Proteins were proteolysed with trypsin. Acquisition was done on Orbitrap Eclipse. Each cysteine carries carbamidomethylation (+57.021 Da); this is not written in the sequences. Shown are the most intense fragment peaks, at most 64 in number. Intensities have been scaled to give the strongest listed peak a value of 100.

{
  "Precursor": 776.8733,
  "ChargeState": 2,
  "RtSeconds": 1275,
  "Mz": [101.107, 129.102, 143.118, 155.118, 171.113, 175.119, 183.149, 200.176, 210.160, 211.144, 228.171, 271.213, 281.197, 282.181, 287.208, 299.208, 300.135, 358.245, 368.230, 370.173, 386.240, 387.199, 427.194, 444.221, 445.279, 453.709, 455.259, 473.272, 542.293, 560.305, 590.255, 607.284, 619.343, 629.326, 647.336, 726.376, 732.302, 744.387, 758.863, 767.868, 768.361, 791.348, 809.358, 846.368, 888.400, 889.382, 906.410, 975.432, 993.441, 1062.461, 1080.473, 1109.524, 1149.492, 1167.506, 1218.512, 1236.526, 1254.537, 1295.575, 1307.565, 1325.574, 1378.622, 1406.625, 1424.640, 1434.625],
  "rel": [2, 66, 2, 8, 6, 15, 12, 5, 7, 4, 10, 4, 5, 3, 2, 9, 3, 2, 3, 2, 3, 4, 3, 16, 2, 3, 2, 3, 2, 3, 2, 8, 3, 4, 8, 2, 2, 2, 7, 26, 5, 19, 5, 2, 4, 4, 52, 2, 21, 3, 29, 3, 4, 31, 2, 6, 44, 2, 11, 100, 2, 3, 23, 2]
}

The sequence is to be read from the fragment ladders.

The 2+ precursor ion, m/z 776.8733, has neutral mass 1551.732 Da.

y series, reading in from the C-terminus, initial value water plus a proton (19.018):
y1 175.119: +156.101 = R
y3 387.199: +212.080 = a mass that would fit D + P
y4 444.221: +57.022 = G
y5 607.284: +163.063 = Y
y ion 809.358: +202.074 = a mass that would fit A + M, or D + S
y ion 906.410: +97.052 = P
y ion 993.441: +87.031 = S
y ion 1080.473: +87.032 = S
y ion 1167.506: +87.033 = S
y ion 1254.537: +87.031 = S
y ion 1325.574: +71.037 = A
y ion 1424.640: +99.066 = V
Gap between the last y ion and the whole peptide (MH+): 128.10 = K

b ladder, read from the N-terminal end, beginning with a proton (1.007):
b2 228.171: +227.164 = a mass that would fit K + V
b3 299.208: +71.037 = A
b4 386.240: +87.032 = S
b5 473.272: +87.032 = S
b6 560.305: +87.033 = S
b7 647.336: +87.031 = S
b8 744.387: +97.051 = P
b ion 1109.524: +365.137 = a gap, not read here
b ion 1378.622: +269.098 = a gap, not read here
(MH+ - H2O) less the final b ion: 156.11 = R

From these steps alone: KVASSSSP(202.074 Da)YG(212.080 Da)R.

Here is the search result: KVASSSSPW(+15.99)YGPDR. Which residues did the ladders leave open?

202.074 = W(+15.99) (calculated 202.074)
212.080 = PD (calculated 212.080)
Total: 1551.732 Da calculated, 1551.732 Da from the precursor.

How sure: 0.90
Ions assigned: 101.11 = a1, 143.12 = internal VA-CO, 171.11 = internal VA, 175.12 = y1, 200.18 = a2, 210.16 = b2-H2O, 211.14 = b2-NH3, 228.17 = b2, 271.21 = a3, 281.20 = b3-H2O, 282.18 = b3-NH3, 299.21 = b3, 300.14 = internal PW(+15.99), 358.25 = a4, 368.23 = b4-H2O, 370.17 = y3-NH3, 386.24 = b4, 387.20 = y3, 427.19 = y4-NH3, 444.22 = y4, 445.28 = a5, 453.71 = y7^2, 455.26 = b5-H2O, 473.27 = b5, 542.29 = b6-H2O, 560.31 = b6, 590.26 = y5-NH3, 607.28 = y5, 619.34 = a7, 629.33 = b7-H2O, 647.34 = b7, 726.38 = b8-H2O, 732.30 = internal PW(+15.99)YGPD, 744.39 = b8, 767.87 = parent-H2O^2, 768.36 = parent-NH3^2, 791.35 = y6-H2O, 809.36 = y6, 888.40 = y7-H2O, 889.38 = y7-NH3, 906.41 = y7, 975.43 = y8-H2O, 993.44 = y8, 1062.46 = y9-H2O, 1080.47 = y9, 1109.52 = b10, 1149.49 = y10-H2O, 1167.51 = y10, 1236.53 = y11-H2O, 1254.54 = y11, 1307.57 = y12-H2O, 1325.57 = y12, 1378.62 = b13, 1406.63 = y13-H2O, 1424.64 = y13